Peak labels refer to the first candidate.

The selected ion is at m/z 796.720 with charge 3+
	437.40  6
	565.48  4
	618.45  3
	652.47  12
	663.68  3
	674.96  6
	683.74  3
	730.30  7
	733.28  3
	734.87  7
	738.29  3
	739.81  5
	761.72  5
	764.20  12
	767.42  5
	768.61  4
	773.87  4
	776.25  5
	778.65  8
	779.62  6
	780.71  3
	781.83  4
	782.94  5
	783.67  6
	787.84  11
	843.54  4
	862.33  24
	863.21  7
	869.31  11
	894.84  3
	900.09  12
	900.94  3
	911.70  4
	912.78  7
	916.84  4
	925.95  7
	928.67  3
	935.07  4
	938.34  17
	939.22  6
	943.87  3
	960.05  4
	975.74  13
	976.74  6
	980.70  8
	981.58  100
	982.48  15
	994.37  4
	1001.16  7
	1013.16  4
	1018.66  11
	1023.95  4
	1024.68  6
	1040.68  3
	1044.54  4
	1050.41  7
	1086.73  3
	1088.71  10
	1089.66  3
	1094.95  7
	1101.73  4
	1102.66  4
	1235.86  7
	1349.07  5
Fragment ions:
437.40	y(3)
565.48	y(4)
652.47	y(5)
783.67	y(6)
911.70	y(7)
1040.68	y(8)
1088.71	b(9)
1235.86	b(10)
869.31	b(14)++
912.78	b(15)++
1089.66	b(9) isotope
Potential peptides:
1. (+57.02)-GPLLMQDIYFLEQMSQFDR, probability 0.35

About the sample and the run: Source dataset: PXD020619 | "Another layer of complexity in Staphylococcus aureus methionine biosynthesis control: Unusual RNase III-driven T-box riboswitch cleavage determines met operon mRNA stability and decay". Species: Staphylococcus aureus subsp. aureus str. Newman. Conditions of this sample: strain: Newman; material: cells; medium: chemically defined medium without methionine; treatment: methionine addition after methionine deprivation; dose: 10 mM methionine; time: 60 min after methionine addition; method: Orbitrap Elite, label-free. The protease here was trypsin. Fragmentation method: CID. Expect fragment mass errors of up to 0.5 m/z.